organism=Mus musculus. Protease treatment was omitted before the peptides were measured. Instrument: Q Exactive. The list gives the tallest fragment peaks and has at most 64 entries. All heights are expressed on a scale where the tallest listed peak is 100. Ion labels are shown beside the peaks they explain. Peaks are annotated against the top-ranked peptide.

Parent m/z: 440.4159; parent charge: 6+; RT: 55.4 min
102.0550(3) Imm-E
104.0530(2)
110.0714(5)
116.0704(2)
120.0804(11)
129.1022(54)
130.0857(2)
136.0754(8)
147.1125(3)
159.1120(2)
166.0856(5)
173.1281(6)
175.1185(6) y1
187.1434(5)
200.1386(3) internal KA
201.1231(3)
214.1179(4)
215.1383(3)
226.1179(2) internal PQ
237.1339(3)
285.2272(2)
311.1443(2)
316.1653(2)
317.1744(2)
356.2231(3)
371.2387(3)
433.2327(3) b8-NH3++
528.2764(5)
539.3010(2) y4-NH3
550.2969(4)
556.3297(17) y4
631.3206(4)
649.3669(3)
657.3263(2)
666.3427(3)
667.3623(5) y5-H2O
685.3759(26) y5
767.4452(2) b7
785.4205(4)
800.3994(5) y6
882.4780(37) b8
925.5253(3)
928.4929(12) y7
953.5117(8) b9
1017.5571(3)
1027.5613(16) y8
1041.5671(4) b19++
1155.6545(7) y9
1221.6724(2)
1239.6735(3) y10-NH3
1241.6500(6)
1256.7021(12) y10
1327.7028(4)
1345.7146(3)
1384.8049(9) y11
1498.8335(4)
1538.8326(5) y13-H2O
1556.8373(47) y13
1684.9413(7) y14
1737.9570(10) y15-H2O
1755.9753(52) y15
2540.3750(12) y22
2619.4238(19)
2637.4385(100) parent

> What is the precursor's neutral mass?
By the relation M = (m/z − 1.00728) × 6, M is 2636.452 Da.

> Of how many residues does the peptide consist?
23 residues.

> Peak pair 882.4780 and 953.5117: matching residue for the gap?
The residue matching the gap of 71.0337 is alanine (A), residue mass 71.0371.

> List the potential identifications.
PKRKAEGDAKGDKTKVKDEPQRR
Confidence: 99%

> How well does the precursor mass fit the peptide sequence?
Error +1.8 ppm vs. calculated m/z 440.4151.

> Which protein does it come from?
Non-histone chromosomal protein HMG-17 (Hmgn2, P09602), residues 2 to 24.

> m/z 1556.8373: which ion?
The signal at m/z 1556.8373 is annotated y13: the last 13 residues (GDKTKVKDEPQRR), charge 1+.

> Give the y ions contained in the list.
y1, y4, y5, y6, y7, y8, y9, y10, y11, y13, y14, y15 and y22.